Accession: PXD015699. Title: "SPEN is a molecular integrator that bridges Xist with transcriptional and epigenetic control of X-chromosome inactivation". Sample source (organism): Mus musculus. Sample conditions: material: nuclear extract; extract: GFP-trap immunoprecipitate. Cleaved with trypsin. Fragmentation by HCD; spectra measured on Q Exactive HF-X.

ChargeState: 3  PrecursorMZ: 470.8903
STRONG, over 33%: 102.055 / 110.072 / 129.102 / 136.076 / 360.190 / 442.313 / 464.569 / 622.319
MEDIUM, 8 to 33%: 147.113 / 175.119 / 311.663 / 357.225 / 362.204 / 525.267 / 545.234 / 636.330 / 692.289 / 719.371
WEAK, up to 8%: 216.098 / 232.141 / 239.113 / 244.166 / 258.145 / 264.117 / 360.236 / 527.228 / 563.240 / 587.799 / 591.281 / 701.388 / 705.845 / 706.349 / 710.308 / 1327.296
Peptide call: KMDSTEPPYSQK [99%]
Elemental formula: C60H95N15O22S; Mass error: -0.4 ppm; Share of listed intensity explained: 50%; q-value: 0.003; Protein match: Elongation factor 1-alpha 1 (Eef1a1, P10126); Position in protein: 154-165; Peptide ends: one end was not made by the enzyme; Order not fixed by the main ion series: K1-E6, S10-Q11
Assigned peaks: 147.113 [y1]; 362.204 [y3]; 525.267 [y4]; 622.319 [y5]; 311.663 [y5 2+]; 719.371 [y6]; 360.190 [y6 2+]; 692.289 [b6]; 129.102 [y1-H2O]; 258.145 [y2-NH3]; 545.234 [b5-H2O]; 102.055 [immonium E]; 136.076 [immonium Y]